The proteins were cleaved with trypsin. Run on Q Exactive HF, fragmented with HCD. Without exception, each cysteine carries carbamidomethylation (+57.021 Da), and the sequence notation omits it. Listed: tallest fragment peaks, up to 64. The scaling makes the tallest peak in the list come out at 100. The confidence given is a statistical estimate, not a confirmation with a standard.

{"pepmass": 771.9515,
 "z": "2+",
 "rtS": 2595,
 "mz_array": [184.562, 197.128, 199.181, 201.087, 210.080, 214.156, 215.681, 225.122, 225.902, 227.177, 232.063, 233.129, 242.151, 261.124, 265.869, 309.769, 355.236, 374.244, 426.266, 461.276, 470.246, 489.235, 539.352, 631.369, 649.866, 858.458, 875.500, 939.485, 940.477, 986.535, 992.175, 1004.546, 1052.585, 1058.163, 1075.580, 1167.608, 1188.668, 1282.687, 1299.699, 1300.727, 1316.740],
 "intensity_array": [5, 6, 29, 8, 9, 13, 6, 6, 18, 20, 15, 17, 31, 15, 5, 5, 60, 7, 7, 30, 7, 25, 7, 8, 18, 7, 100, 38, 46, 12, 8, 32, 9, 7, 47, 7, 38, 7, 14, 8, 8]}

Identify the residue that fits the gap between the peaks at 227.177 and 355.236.
Gap of 128.059 observed, consistent with residue mass 128.059 for glutamine (Q).

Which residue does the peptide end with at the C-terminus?
K (lysine).

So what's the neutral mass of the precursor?
1541.888 Da, i.e. (m/z − 1.00728) × 2.

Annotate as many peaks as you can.
374.244 [y3] | 461.276 [y4] | 631.369 [y6] | 875.500 [y8] | 1004.546 [y9] | 1075.580 [y10] | 1188.668 [y11] | 1316.740 [y12] | 227.177 [b2] | 355.236 [b3] | 539.352 [b5] | 858.458 [y8-NH3] | 986.535 [y9-H2O] | 1299.699 [y12-NH3] | 649.866 [y12-H2O++] | 199.181 [a2] | 201.087 [AE internal] | 214.156 [LQ-CO internal] | 242.151 [LQ internal]

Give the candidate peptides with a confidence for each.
{"ILQLAEPFGISVQK": "very strong"}

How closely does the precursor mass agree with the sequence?
Calculation gives m/z 771.9481, hence an error of +4.4 ppm.

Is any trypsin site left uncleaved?
Zero.

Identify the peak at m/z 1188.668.
m/z 1188.668 = y11; the last 11 residues (LAEPFGISVQK), charge 1+.

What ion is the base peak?
Identity of m/z 875.500: y8 - the last 8 residues (PFGISVQK), charge 1+.